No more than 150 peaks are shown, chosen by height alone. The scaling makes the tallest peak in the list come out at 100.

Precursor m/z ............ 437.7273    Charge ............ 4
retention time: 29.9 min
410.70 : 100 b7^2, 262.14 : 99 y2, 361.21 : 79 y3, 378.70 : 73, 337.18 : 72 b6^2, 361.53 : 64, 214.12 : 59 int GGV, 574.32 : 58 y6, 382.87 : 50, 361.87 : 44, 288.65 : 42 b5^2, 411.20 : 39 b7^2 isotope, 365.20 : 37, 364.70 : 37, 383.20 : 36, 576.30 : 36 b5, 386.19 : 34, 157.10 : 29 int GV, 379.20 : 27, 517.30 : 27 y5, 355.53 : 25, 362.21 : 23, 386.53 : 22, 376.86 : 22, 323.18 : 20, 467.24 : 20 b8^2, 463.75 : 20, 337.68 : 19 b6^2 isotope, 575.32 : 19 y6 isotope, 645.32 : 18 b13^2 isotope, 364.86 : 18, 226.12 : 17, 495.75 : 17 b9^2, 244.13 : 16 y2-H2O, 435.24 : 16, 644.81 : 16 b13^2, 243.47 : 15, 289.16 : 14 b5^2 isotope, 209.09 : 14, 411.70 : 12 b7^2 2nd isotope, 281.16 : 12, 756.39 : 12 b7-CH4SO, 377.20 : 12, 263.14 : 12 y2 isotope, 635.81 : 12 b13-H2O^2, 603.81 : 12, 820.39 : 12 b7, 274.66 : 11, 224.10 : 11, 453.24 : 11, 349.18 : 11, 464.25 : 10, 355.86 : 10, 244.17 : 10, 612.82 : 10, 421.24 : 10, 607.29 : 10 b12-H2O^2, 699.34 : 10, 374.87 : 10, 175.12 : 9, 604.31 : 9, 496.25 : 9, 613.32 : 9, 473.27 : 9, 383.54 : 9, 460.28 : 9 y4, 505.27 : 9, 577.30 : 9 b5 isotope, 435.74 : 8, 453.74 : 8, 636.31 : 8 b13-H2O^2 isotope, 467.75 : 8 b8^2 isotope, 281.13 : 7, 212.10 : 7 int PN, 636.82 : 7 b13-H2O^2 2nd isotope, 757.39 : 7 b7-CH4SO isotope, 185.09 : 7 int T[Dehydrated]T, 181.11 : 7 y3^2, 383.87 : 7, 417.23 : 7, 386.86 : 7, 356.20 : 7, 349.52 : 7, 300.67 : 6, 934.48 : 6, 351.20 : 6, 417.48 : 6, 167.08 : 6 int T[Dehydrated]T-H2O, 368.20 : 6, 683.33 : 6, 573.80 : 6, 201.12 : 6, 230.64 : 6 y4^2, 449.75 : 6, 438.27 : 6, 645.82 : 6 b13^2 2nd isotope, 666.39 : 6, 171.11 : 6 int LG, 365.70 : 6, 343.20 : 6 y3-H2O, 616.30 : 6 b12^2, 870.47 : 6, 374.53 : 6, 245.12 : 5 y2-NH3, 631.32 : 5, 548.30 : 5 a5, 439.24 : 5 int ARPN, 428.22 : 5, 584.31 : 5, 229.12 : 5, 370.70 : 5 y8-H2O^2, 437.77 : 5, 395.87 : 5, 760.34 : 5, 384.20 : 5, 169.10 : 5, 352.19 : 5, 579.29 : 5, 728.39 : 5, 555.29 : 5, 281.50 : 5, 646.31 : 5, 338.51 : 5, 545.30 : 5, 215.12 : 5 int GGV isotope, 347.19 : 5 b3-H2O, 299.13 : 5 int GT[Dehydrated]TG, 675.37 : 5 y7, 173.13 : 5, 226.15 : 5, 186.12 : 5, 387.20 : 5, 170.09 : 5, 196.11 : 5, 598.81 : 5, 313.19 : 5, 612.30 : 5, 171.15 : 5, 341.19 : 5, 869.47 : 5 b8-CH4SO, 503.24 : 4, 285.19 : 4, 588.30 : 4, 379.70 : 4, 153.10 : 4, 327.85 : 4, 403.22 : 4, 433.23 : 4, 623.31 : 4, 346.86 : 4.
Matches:
* HARPNPM[Oxidation]LGT[Dehydrated]TGGVVDK | 70%
* HARPNPM[Oxidation]LGTT[Dehydrated]GGVVDK | 15%
The peaks do not settle the modification site.
Protein match: Large ribosomal subunit protein uL24 (rplX, Q1LI48)
Residues: 43-59
Organism: Cupriavidus metallidurans
Neutral mass: 1746.880 Da

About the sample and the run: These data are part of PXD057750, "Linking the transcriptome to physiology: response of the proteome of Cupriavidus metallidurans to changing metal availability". Taxon: Cupriavidus metallidurans CH34. Recorded for this sample: medium: Tris-buffered mineral salt medium with sodium gluconate. Enzyme: trypsin. Fragment spectra were generated by HCD and measured on Orbitrap Exploris 480.